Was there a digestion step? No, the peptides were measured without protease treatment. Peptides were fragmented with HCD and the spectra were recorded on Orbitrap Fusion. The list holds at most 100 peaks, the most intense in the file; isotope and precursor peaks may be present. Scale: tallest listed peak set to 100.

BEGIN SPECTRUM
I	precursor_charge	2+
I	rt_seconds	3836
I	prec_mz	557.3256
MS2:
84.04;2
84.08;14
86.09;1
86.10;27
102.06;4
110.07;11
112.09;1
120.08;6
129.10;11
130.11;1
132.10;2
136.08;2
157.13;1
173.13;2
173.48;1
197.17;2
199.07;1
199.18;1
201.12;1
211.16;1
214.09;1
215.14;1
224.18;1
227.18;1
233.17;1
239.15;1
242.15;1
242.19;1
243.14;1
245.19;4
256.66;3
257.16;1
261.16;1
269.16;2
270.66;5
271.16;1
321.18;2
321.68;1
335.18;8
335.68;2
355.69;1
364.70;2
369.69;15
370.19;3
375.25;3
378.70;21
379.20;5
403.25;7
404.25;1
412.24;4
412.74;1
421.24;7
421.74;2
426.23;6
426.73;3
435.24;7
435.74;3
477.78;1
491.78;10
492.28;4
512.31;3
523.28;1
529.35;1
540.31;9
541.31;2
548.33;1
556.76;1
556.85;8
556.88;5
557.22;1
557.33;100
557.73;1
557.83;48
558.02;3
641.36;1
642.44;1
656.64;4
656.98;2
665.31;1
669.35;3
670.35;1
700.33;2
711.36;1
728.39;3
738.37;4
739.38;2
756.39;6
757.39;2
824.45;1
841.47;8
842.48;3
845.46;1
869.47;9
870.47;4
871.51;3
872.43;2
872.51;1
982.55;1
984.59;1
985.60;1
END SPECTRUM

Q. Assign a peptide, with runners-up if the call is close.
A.
#1 RVFHESILL, probability 99%

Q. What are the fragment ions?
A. 132.10 y1 | 245.19 y2 | 403.25 b3 | 540.31 b4 | 270.66 b4++ | 669.35 b5 | 335.18 b5++ | 756.39 b6 | 378.70 b6++ | 869.47 b7 | 435.24 b7++ | 982.55 b8 | 491.78 b8++ | 227.18 y2-H2O | 239.15 b2-NH3 | 523.28 b4-NH3 | 738.37 b6-H2O | 369.69 b6-H2O++ | 426.23 b7-H2O++ | 375.25 a3 | 512.31 a4 | 641.36 a5 | 728.39 a6 | 841.47 a7 | 548.33 precursor-H2O++ | 557.33 precursor++ | 173.13 internal SI-CO | 201.12 internal SI | 84.04 imm(E-H2O) | 86.10 imm(L/I) | 102.06 imm(E) | 110.07 imm(H) | 112.09 imm(R-NH3) | 120.08 imm(F) | 271.16 b4++ isotope | 335.68 b5++ isotope | 370.19 b6-H2O++ isotope | 379.20 b6++ isotope | 404.25 b3 isotope | 426.73 b7-H2O++ isotope | 435.74 b7++ isotope | 492.28 b8++ isotope | 541.31 b4 isotope | 557.83 precursor++ isotope | 670.35 b5 isotope | 739.38 b6-H2O isotope | 757.39 b6 isotope | 842.48 a7 isotope | 870.47 b7 isotope

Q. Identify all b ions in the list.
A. b3, b4, b5, b6, b7 and b8.

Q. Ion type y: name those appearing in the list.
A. y1 and y2.

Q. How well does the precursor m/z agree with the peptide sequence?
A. Taking 557.3244 as the calculated m/z, the error equals +2.2 ppm.